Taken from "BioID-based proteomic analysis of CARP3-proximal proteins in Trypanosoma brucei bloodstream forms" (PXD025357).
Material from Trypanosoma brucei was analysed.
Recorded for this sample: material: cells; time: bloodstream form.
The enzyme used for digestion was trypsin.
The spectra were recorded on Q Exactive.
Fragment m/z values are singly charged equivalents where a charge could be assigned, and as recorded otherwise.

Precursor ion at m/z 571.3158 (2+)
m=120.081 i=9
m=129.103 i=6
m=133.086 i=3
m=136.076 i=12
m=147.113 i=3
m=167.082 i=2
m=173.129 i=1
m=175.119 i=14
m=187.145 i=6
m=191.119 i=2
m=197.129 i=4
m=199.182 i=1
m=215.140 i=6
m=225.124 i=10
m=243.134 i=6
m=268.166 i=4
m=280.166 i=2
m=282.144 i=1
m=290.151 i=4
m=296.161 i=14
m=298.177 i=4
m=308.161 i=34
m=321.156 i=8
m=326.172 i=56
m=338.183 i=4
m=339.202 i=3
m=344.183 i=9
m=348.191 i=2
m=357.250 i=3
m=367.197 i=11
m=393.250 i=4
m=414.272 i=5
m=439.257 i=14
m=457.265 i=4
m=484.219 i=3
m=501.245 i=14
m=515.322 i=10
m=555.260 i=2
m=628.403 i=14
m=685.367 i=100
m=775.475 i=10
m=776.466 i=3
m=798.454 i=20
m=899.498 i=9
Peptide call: (fo)-LTTILAYYR
Confidence: 0.85
Modifications: formylation on the N-terminus | Calculated mass: 1140.6179 Da | Precursor mass error: -0.8 ppm | Cleavages seen: 6 of 8 | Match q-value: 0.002 | Protein's organism: Trypanosoma brucei | Observed mass: 1140.617 Da
Fragment matches:
136.076 immonium Y
175.119 y1
215.140 a2
225.124 b2-H2O
243.134 b2
321.156 y2-NH3
326.172 b3-H2O
338.183 y2
344.183 b3
348.191 internal LAY
439.257 b4-H2O
457.265 b4
484.219 y3-NH3
501.245 y3
555.260 y4-NH3
685.367 y5
798.454 y6
899.498 y7